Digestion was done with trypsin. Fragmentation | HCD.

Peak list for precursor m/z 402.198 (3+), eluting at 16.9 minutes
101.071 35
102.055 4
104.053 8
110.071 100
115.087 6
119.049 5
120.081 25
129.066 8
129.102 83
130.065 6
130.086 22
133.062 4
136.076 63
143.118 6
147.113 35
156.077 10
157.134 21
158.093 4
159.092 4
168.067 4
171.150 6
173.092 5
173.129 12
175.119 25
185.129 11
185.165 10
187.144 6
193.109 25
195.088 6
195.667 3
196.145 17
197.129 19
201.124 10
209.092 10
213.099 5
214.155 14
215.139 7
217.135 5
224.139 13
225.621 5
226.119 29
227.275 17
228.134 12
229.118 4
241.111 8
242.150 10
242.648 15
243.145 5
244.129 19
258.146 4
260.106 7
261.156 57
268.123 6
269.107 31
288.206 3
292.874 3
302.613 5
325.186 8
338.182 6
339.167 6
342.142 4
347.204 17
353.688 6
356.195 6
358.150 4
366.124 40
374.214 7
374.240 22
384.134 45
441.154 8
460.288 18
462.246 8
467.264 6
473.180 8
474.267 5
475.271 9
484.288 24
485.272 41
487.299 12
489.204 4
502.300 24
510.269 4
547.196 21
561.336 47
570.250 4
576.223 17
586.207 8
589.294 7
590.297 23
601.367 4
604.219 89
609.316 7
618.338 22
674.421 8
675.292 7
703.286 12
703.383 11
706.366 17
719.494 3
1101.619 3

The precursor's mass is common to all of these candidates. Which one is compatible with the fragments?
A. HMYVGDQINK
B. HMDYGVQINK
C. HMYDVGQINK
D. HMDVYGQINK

Candidate B, HMDYGVQINK. Compare the matched b and y ions: 6 for A, 11 for B, 7 for C and 7 for D.

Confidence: almost certain
Explained peaks: 147.113 y1+; 261.156 y2+; 374.240 y3+; 502.300 y4+; 601.367 y5+; 269.107 b2+; 384.134 b3+; 547.196 b4+; 604.219 b5+; 302.613 b5++; 703.286 b6+; 129.102 y1-H2O+; 130.086 y1-NH3+; 243.145 y2-H2O+; 244.129 y2-NH3+; 484.288 y4-H2O+; 485.272 y4-NH3+; 366.124 b3-H2O+; 586.207 b5-H2O+; 241.111 a2+; 576.223 a5+; 675.292 a6+; 214.155 internal QI-CO; 228.134 internal VQ; 242.150 internal QI; 356.195 internal QIN; 101.071 imm(Q); 104.053 imm(M); 110.071 imm(H); 136.076 imm(Y)